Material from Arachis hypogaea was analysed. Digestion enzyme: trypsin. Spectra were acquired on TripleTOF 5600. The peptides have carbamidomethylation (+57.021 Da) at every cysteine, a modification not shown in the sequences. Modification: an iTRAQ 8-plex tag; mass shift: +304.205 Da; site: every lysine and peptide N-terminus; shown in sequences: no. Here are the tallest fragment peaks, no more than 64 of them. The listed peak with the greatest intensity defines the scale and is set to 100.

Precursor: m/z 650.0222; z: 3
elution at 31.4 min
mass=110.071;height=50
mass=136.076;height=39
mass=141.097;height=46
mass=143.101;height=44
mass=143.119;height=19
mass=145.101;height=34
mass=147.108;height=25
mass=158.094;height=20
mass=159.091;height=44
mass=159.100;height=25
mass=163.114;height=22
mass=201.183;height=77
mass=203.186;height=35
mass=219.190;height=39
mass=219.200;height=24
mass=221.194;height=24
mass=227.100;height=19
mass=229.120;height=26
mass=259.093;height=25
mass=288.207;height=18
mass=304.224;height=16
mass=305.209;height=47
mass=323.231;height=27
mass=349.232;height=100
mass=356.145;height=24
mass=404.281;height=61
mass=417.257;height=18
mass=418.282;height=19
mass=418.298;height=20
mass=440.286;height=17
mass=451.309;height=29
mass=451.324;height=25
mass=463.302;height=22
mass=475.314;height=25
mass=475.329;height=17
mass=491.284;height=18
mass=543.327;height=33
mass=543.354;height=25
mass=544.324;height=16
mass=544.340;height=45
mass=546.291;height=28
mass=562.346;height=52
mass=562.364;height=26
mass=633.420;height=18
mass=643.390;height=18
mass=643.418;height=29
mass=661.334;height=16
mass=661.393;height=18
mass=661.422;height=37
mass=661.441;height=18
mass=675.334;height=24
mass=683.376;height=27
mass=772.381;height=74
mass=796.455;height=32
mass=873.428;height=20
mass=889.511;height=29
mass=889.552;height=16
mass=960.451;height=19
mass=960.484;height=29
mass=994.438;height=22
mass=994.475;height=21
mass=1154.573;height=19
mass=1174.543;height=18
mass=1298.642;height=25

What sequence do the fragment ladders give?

The neutral mass is 1947.045 Da for the 3+ precursor at m/z 650.0222.

y ladder from the C-terminus, baseline water + proton = 19.018:
y ion 546.291: +527.273 = a gap (residues unknown)
y ion 675.334: +129.043 = E
y ion 772.381: +97.047 = P
y ion 873.428: +101.047 = T
y ion 960.451: +87.023 = S
y ion 1174.543: +214.092 = a gap that could be D + V
The whole peptide (MH+) lies 773.51 above the last y ion, matching a gap (residues unknown)

b ions, from the N-terminus, starting at a proton (1.007):
b1 404.281: +403.274 = V with the terminal +304.21
b2 475.314: +71.033 = A
b3 562.346: +87.032 = S
b4 661.422: +99.076 = V

Between the cleavages of b 661.422 and y 1174.543, by the precursor mass: 113.09 = L/I

Result: VASVL<gap 214.092>STPE<gap 527.273>, incomplete where a mass is shown. L = Leu or Ile.

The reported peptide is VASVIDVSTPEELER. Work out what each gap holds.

214.092 = DV (calculated 214.095)
527.273 = ELER (calculated 527.270)
The peptide's calculated mass is 1947.047 Da.

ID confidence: 0.99
Matched peaks: 546.291 = y4, 675.334 = y5, 772.381 = y6, 873.428 = y7, 960.451 = y8, 1174.543 = y10, 404.281 = b1, 475.314 = b2, 562.346 = b3, 661.422 = b4, 158.094 = y1-NH3, 544.340 = b3-H2O, 643.418 = b4-H2O, 633.420 = a4, 356.145 = internal-PEE, 305.209 = intact tag